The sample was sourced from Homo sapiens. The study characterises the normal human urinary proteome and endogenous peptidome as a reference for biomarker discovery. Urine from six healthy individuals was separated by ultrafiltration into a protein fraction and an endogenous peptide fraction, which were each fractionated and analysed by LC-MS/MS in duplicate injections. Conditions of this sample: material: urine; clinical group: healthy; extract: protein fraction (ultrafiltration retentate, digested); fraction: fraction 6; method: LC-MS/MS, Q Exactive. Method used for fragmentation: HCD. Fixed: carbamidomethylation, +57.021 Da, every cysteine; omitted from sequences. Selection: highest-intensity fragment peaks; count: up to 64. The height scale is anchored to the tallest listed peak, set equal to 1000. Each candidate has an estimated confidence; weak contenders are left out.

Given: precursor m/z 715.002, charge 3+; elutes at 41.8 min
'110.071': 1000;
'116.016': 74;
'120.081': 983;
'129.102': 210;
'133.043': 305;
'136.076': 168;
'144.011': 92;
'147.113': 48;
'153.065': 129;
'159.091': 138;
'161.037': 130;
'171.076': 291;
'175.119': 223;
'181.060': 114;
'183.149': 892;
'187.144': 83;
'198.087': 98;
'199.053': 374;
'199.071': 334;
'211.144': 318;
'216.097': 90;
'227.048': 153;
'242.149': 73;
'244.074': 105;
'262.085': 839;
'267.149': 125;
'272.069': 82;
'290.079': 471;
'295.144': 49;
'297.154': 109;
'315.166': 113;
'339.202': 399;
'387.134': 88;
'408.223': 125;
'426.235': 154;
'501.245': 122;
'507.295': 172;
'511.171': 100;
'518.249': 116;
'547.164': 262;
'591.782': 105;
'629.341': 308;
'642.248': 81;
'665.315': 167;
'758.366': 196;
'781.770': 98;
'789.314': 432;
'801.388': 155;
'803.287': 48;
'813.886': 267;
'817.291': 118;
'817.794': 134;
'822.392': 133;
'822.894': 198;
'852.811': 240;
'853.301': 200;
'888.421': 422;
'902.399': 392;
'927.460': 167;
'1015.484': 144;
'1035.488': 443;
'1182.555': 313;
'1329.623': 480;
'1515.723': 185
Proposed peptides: {"CEPIQSVFFFSGDKYYR": "very strong"}
Modified residues: only the fixed ones
Elemental formula: C100H139N23O28S
Source protein: Vitronectin (VTN, P04004)
Residues whose order the peaks leave open: C1-E2, S6-V7, G12-D13
Annotated peaks:
imm F	120.08
int. PI-CO	183.15
a(2)	262.09
y(10)	1329.62
b(2)	290.08
y(8)	1035.49
y(7)	888.42
int. PIQ	339.20
int. PI	211.14
y(9)	1182.56
y(4)	629.34
a(1)	133.04
y(13)-NH3++	813.89
y(1)	175.12
y(13)++ iso1	822.89
y(12)++	758.37
y(12)	1515.72
imm Y	136.08
y(10)++	665.32
y(15)++	927.46
y(6)	801.39
int. PIQS	426.24
y(13)++	822.39
int. FF-CO	267.15
y(3)	501.25
y(8)++	518.25
int. QSV	315.17
int. QSV-H2O	297.15
y(9)++	591.78
int. QS-H2O	198.09
int. QS	216.10
b(3)	387.13
b(2)-H2O	272.07
int. IQ	242.15
int. FF	295.14